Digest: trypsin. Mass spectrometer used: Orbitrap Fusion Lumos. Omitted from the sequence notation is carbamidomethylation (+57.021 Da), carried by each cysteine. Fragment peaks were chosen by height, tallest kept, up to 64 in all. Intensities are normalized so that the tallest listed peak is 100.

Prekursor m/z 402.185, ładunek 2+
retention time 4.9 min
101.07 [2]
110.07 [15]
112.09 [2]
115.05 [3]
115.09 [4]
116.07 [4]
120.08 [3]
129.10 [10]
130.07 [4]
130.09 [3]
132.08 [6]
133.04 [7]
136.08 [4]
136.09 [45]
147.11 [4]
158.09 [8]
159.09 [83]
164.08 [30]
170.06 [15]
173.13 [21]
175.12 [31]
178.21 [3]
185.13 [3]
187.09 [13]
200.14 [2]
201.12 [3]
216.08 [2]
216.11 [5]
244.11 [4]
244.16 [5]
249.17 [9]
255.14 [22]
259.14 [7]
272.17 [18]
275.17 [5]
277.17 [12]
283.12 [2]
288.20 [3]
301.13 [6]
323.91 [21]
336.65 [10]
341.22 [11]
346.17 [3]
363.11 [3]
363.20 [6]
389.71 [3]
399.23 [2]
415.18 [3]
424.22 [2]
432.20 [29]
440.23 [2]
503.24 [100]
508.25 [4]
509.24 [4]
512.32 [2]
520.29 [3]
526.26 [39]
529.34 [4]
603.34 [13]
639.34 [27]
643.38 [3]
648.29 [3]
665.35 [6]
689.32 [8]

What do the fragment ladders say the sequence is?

Converting the precursor at m/z 402.185 (2+) to neutral mass gives 802.355 Da.

y ions, from the C-terminus, starting at water plus a proton (19.018):
y1 175.12: +156.10 = R
y2 272.17: +97.05 = P
y3 432.20: +160.03 = C(+57.02)
y4 503.24: +71.04 = A
y5 689.32: +186.08 = W
Subtract the last y ion from the whole peptide (MH+): 114.04 = maybe N, or G + G

From the N-terminus, the b series, with one proton (1.007) as its origin:
b? 115.05: +114.04 = maybe N, or G + G
b? 301.13: +186.08 = W

So far the sequence reads <gap 114.04>WACPR, with masses in place of the unread parts.

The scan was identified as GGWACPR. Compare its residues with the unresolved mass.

114.04 Da is GG, whose residues add up to 114.043.
Peptide mass: 802.354 Da (calculated).

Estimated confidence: near certain
Interpreted peaks:
- 503.24: y(4)+
- 159.09: Imm-W
- 175.12: y(1)+
- 432.20: y(3)+
- 255.14: y(2)-NH3+
- 272.17: y(2)+
- 336.65: y(5)-NH3++
- 158.09: y(1)-NH3+
- 689.32: y(5)+
- 133.04: Imm-C(cam)
- 301.13: b(3)+
- 216.11: int. GW-CO
- 244.11: int. GW
- 115.05: b(2)+
- 415.18: y(3)-NH3+
- 283.12: b(3)-H2O+
- 112.09: Imm-R-NH3